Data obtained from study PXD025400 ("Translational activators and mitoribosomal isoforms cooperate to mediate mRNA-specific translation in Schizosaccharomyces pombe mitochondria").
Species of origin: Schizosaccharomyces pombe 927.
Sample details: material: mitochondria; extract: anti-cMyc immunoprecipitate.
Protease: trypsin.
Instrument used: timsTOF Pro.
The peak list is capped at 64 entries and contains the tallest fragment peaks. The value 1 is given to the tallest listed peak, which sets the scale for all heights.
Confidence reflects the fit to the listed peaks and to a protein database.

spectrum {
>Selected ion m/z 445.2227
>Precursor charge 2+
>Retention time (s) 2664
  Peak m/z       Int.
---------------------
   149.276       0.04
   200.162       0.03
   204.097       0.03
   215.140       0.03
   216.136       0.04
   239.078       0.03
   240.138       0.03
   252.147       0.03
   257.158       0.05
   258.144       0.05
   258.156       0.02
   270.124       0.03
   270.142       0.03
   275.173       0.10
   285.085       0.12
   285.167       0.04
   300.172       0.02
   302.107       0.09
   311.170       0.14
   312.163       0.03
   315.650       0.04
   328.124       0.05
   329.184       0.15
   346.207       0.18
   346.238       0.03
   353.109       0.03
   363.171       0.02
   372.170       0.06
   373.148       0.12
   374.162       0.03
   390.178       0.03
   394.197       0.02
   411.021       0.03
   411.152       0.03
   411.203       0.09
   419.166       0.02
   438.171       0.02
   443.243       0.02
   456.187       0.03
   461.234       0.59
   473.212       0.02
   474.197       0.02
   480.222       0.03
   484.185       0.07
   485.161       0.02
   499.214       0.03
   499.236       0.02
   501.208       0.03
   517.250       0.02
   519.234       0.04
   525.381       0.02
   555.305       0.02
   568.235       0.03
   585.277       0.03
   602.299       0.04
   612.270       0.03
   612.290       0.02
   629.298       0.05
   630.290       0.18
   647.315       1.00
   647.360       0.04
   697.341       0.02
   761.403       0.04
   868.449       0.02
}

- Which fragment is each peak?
  275.173 = y2+, 346.207 = y3+, 461.234 = y4+, 647.315 = y5+, 258.144 = y2-NH3+, 329.184 = y3-NH3+, 629.298 = y5-H2O+, 630.290 = y5-NH3+, 315.650 = y5-NH3++, 411.203 = b3-H2O+, 215.140 = a2+, 300.172 = internal IW, 373.148 = internal WDA, 501.208 = internal WDAQ

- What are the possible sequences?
  EIWDAQK
Est. probability: 99%
Not ruled out: n/a